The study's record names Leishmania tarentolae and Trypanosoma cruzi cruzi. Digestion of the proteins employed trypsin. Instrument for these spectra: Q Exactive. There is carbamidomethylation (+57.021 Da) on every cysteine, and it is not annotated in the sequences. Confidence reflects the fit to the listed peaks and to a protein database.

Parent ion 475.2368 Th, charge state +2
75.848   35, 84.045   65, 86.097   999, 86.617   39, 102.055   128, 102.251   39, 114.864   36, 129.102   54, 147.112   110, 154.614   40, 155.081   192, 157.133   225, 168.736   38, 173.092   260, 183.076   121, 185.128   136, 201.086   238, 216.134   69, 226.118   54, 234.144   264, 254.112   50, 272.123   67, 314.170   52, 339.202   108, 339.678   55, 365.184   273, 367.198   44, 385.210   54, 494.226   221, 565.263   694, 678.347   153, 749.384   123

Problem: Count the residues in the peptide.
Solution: Its length is 9 residues.

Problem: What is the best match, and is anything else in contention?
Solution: EAALAEMSK
Match confidence: high

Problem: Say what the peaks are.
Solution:
147.112 y1
234.144 y2
365.184 y3
494.226 y4
565.263 y5
678.347 y6
339.678 y6++
749.384 y7
201.086 b2
272.123 b3
385.210 b4
129.102 y1-H2O
216.134 y2-H2O
183.076 b2-H2O
254.112 b3-H2O
367.198 b4-H2O
102.055 a1
173.092 a2
157.133 internal AL-CO
185.128 internal AL
314.170 internal LAE
84.045 imm E-H2O
86.097 imm L/I

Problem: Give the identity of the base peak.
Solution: Peak at m/z 86.097, assigned imm L/I: the immonium ion of leucine or isoleucine.

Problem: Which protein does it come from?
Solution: Manganese/iron superoxide dismutase C-terminal domain-containing protein (C3747_356g14, A0A2V2V2M4, Trypanosoma cruzi), residues 304 to 312; the same sequence is also encoded elsewhere (other genes: 3).